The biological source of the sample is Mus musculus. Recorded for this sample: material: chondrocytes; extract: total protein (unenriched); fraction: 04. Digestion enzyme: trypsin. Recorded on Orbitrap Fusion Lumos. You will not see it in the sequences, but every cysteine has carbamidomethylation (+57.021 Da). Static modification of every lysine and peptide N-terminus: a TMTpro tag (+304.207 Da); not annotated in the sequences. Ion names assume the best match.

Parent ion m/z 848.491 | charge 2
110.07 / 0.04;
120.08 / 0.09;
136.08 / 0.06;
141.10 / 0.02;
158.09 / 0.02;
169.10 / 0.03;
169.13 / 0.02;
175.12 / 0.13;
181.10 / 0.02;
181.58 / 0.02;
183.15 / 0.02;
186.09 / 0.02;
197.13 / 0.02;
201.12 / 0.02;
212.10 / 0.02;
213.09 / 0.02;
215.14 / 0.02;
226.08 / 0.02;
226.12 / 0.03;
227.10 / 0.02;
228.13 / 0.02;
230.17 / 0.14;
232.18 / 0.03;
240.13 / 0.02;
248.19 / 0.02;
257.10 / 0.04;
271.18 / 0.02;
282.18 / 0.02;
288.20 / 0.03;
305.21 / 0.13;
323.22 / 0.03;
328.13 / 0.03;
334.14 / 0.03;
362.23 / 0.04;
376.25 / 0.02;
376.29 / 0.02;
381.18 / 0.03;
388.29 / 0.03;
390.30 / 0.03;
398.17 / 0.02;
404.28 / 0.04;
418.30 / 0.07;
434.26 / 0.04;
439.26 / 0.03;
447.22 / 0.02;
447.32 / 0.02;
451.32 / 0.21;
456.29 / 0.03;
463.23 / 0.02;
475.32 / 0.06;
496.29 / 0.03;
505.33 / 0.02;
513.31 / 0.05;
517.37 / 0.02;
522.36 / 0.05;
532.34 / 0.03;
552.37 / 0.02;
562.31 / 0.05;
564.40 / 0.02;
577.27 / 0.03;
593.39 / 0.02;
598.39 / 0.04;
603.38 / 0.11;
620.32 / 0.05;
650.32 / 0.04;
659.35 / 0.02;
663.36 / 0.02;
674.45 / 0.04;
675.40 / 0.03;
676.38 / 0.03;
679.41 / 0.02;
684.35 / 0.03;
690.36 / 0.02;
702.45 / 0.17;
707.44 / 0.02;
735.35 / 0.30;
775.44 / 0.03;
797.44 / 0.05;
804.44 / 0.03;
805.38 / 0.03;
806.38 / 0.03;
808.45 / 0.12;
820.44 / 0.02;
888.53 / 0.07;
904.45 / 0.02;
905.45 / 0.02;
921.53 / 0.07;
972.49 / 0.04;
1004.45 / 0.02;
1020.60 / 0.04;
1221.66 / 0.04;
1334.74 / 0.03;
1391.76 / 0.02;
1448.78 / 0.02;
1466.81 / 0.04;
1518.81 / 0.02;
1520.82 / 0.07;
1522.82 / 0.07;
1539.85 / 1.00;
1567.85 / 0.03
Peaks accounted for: 175.12: y1, 305.21: tag ion, 808.45: b5, 120.08: immonium F, 921.53: b6, 888.53: y8, 475.32: b2, 136.08: immonium Y, 513.31: y5, 1221.66: y11, 362.23: b1, 1020.60: b7, 1334.74: y12, 676.38: y6, 288.20: y2, 456.29: y4, 439.26: y4-NH3, 775.44: y7, 226.12: int. GPA, 496.29: y5-NH3, 532.34: b3, 334.14: int. GFE, 158.09: y1-NH3, 679.41: b4, 447.32: a2, 271.18: y2-NH3, 447.22: int. LGFE, 282.18: int. PAI, 659.35: y6-NH3
Assignment: GLGFELVYGPAIR
Posterior probability: 99%
Chemical formula: C74[13C]7H127N17[15N]2O20
Intensity explained: 26%
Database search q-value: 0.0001
Protein: Ribonuclease P protein subunit p30 (Rpp30, O88796)
Neutral mass: 1694.967 Da